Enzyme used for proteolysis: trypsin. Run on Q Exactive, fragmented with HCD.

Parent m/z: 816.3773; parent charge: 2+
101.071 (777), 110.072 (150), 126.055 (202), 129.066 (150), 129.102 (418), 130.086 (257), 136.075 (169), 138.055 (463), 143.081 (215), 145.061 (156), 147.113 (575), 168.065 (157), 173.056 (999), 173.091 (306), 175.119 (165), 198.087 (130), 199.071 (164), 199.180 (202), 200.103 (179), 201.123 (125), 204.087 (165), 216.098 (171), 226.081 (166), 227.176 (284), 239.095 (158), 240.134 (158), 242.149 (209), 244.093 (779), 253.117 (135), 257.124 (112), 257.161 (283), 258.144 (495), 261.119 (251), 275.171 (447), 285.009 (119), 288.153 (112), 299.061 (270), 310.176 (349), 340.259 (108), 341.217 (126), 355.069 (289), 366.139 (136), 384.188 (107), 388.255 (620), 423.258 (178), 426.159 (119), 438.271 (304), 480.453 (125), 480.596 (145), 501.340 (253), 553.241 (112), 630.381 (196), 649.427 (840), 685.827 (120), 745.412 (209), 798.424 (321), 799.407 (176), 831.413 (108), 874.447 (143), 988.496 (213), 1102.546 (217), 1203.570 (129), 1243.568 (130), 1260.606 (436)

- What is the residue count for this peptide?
  Its length is 15 residues.

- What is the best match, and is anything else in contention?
  DGAQGTNNEDEILQK 99%

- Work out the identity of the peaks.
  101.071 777 imm(Q)
110.072 150 none
126.055 202 none
129.066 150 internal GA
129.102 418 y1-H2O
130.086 257 y1-NH3
136.075 169 none
138.055 463 none
143.081 215 none
145.061 156 a2
147.113 575 y1
168.065 157 none
173.056 999 b2
173.091 306 none
175.119 165 none
198.087 130 none
199.071 164 none
199.180 202 internal IL-CO
200.103 179 internal AQ
201.123 125 none
204.087 165 none
216.098 171 a3
226.081 166 b3-H2O
227.176 284 internal IL
239.095 158 none
240.134 158 none
242.149 209 internal LQ
244.093 779 b3
253.117 135 none
257.124 112 internal GAQ
257.161 283 y2-H2O
258.144 495 y2-NH3
261.119 251 none
275.171 447 y2
285.009 119 none
288.153 112 none
299.061 270 none
310.176 349 none
340.259 108 none
341.217 126 none
355.069 289 none
366.139 136 none
384.188 107 none
388.255 620 y3
423.258 178 none
426.159 119 none
438.271 304 none
480.453 125 none
480.596 145 none
501.340 253 y4
553.241 112 none
630.381 196 y5
649.427 840 none
685.827 120 y12-H2O^2+
745.412 209 y6
798.424 321 none
799.407 176 none
831.413 108 none
874.447 143 y7
988.496 213 y8
1102.546 217 y9
1203.570 129 none
1243.568 130 y11-NH3
1260.606 436 y11

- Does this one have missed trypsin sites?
  Count: 0.

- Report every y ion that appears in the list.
  y1, y2, y3, y4, y5, y6, y7, y8, y9 and y11.